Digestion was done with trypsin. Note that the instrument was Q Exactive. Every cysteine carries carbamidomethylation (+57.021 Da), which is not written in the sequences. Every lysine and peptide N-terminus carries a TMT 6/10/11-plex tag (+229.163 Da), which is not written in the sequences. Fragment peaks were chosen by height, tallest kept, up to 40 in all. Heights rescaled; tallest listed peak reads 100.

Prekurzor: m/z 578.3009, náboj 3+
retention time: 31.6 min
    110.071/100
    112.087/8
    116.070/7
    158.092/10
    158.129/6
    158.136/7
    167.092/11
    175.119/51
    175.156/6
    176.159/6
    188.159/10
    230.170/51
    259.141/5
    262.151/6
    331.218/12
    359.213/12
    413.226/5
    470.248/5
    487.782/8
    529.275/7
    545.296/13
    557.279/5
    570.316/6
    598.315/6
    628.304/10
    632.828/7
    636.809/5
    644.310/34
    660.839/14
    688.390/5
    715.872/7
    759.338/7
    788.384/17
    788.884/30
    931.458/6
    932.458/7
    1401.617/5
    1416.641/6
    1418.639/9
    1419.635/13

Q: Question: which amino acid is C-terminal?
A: Arginine (R)

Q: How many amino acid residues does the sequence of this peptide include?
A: 11 residues in total.

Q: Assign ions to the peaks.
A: imm. H at 110.07, imm. R-NH3 at 112.09, y1-NH3 at 158.09, y1 at 175.12, tag ion at 230.17, y2-NH3 at 259.14, a1 at 331.22, b1 at 359.21, y3 at 413.23, y4 at 470.25, b4²⁺ at 487.78, b5²⁺ at 545.30, y5 at 557.28, y6 at 644.31, b8²⁺ at 660.84, y7 at 759.34

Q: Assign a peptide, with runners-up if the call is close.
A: EKEEDSSGHTR (99%)

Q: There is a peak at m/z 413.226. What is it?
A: m/z 413.226 is labelled y3, which refers to the last 3 residues (HTR), charge 1+.

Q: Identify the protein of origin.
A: DNA mismatch repair protein Msh6 (MSH6, P52701), residues 544 to 554.

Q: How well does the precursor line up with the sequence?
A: Against the calculated m/z of 578.3004, the error is +0.9 ppm.